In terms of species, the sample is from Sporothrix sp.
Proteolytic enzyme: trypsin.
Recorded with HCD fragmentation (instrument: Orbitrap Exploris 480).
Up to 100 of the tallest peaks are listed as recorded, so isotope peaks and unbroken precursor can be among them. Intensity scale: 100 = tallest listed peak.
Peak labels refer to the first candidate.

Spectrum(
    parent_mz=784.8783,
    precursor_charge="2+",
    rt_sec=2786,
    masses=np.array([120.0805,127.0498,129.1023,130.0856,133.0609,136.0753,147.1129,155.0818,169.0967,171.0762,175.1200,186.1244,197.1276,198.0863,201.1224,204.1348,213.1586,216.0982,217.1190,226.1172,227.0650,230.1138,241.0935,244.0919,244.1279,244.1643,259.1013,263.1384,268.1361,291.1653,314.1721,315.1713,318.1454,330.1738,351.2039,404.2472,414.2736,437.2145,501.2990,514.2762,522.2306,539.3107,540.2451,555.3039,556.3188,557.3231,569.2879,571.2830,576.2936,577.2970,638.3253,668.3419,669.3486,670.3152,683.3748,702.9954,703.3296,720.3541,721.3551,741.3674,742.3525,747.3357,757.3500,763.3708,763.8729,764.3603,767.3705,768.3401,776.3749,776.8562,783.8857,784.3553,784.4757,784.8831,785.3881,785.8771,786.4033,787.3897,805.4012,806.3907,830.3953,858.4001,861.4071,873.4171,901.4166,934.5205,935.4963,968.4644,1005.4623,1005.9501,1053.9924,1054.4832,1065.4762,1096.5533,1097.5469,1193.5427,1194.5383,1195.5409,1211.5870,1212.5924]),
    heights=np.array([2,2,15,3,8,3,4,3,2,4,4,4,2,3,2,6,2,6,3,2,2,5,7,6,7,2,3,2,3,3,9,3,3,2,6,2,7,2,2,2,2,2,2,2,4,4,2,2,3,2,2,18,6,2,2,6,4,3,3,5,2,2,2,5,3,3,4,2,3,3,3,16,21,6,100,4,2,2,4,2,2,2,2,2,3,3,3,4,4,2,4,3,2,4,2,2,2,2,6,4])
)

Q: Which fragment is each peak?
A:
147.11  y1 +K
204.13  y2 +G
351.20  y3 +F
571.28  y5 +GY
668.34  y6 +P
805.40  y7 +H
968.46  y8 +Y
1096.55  y9 +K
1211.59  y10 +D
259.10  b2 +[Carbamyl]-TN
764.36  b6
901.42  b7 +H
129.10  y1-H2O
130.09  y1-NH3
186.12  y2-H2O
241.09  b2-H2O
747.34  b6-NH3
330.17  a3
873.42  a7
776.37  parent-NH3++
784.88  parent++
318.15  internal PGY
120.08  immonium F
136.08  immonium Y
669.35  y6 M+1
1212.59  y10 M+1

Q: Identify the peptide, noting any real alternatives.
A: [Carbamyl]-TNVDKYHPGYFGK (confidence 85%)

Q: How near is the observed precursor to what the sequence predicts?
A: With a calculated m/z of 784.8782, the error comes to +0.1 ppm.

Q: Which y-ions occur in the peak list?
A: y1, y2, y3, y5, y6, y7, y8, y9 and y10.